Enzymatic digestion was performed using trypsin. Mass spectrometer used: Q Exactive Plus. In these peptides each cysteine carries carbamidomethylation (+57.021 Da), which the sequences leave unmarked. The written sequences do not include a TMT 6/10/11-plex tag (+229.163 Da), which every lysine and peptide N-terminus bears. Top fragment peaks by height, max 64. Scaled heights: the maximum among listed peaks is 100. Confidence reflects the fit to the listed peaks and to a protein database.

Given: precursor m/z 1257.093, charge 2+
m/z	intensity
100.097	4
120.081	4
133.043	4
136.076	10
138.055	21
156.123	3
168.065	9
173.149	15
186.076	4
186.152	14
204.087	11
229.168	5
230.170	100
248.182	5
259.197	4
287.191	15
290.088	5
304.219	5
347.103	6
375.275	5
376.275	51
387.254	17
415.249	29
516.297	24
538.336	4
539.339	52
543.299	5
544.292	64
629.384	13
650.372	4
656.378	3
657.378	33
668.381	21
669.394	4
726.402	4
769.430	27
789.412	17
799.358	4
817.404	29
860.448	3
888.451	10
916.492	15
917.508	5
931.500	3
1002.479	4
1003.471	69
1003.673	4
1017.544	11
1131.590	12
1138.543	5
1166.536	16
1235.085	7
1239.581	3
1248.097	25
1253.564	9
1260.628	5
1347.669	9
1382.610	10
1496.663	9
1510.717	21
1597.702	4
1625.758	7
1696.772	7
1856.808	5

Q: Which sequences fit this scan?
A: GQELCADYSENTFTEYK
Assignment confidence: 90%

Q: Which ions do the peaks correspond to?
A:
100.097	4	?
120.081	4	F immonium
133.043	4	C(cam) immonium
136.076	10	Y immonium
138.055	21	?
156.123	3	?
168.065	9	?
173.149	15	?
186.076	4	?
186.152	14	?
204.087	11	?
229.168	5	?
230.170	100	tag ion
248.182	5	?
259.197	4	a1
287.191	15	b1
290.088	5	?
304.219	5	?
347.103	6	internal CAD
375.275	5	?
376.275	51	y1
387.254	17	a2
415.249	29	b2
516.297	24	a3
538.336	4	?
539.339	52	y2
543.299	5	?
544.292	64	b3
629.384	13	a4
650.372	4	y3-H2O
656.378	3	?
657.378	33	b4
668.381	21	y3
669.394	4	?
726.402	4	?
769.430	27	y4
789.412	17	a5
799.358	4	?
817.404	29	b5
860.448	3	a6
888.451	10	b6
916.492	15	y5
917.508	5	?
931.500	3	?
1002.479	4	?
1003.471	69	b7
1003.673	4	?
1017.544	11	y6
1131.590	12	y7
1138.543	5	a8
1166.536	16	b8
1235.085	7	?
1239.581	3	?
1248.097	25	parent-H2O(2+)
1253.564	9	b9
1260.628	5	y8
1347.669	9	y9
1382.610	10	b10
1496.663	9	b11
1510.717	21	y10
1597.702	4	b12
1625.758	7	y11
1696.772	7	y12
1856.808	5	y13

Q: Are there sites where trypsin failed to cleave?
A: No, none.

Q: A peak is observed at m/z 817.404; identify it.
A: Identity of m/z 817.404: b5 - the first 5 residues (GQELC), charge 1+.